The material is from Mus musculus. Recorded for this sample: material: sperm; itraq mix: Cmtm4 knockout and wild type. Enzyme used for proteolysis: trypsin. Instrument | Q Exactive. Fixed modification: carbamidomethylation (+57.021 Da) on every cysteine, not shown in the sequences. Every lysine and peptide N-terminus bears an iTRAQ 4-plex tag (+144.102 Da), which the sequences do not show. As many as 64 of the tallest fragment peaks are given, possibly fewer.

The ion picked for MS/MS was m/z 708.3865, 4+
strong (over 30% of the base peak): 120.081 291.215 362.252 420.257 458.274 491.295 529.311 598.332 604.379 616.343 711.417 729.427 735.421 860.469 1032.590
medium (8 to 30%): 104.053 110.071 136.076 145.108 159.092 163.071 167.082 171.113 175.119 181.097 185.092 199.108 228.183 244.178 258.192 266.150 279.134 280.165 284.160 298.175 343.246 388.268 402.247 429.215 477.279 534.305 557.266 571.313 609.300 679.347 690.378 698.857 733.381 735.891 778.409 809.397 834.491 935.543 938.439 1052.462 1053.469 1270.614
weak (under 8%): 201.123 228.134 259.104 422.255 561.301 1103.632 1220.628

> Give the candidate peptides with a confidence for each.
VVDASIMPSVVSGNLNAPTVMIAEK
Probability: 0.99
Alternative assignments: n/a

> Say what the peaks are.
291.215: y1, 420.257: y2, 491.295: y3, 604.379: y4, 735.421: y5, 834.491: y6, 935.543: y7, 1032.590: y8, 1103.632: y9, 244.178: b1, 343.246: b2, 458.274: b3, 529.311: b4, 616.343: b5, 729.427: b6, 860.469: b7, 402.247: y2-18, 598.332: b5-18, 711.417: b6-18, 167.082: int. PS-18, 171.113: int. PT-28, 181.097: int. PT-18, 185.092: int. PS, 199.108: int. PT, 201.123: int. SI, 228.134: int. NL, 259.104: int. SGN, 266.150: int. PSV-18, 280.165: int. PTV-18, 284.160: int. PSV, 298.175: int. PTV, 429.215: int. SIMP, 104.053: M immonium, 145.108: whole tag